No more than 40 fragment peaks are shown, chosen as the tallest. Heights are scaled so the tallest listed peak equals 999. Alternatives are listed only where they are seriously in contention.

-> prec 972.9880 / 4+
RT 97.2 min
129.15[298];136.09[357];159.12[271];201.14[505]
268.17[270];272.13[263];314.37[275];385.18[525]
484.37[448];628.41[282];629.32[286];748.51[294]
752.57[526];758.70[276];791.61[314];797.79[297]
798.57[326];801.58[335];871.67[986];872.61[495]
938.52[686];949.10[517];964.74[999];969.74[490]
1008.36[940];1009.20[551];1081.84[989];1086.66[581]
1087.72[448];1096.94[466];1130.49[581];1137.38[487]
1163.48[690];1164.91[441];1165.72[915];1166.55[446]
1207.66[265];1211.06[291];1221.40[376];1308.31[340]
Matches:
* VTCVVVDISKDDPEVQFSWFVDDVEVHTAQTKPR (prob. 99%)
Modifications: none | Theoretical neutral mass: 3887.9040 Da | Precursor error: +4.9 ppm | Intensity explained: 41% | Bond coverage: 12 of 33 | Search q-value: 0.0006
Marked peaks: 159.12 = Imm-W, 201.14 = b(2), 272.13 = y(2), 385.18 = b(4)-H2O, 629.32 = y(5), 748.51 = y(13)(2+), 801.58 = y(7), 871.67 = y(15)(2+), 938.52 = y(8), 964.74 = y(16)(2+), 1008.36 = y(17)(2+), 1081.84 = y(18)(2+), 1096.94 = y(28)(3+), 1308.31 = y(22)(2+)

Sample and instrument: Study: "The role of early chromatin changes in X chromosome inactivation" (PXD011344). The analysed material came from Mus musculus. Experimental condition: strain: TX1072 female embryonic stem cell line or derived clone; material: embryonic stem cell nuclear extract; extract: anti-FLAG immunoprecipitation, on-bead digest. Peptides were generated by digestion with trypsin. Instrument: Orbitrap Fusion, HCD. Fragment tolerance: 0.5 m/z.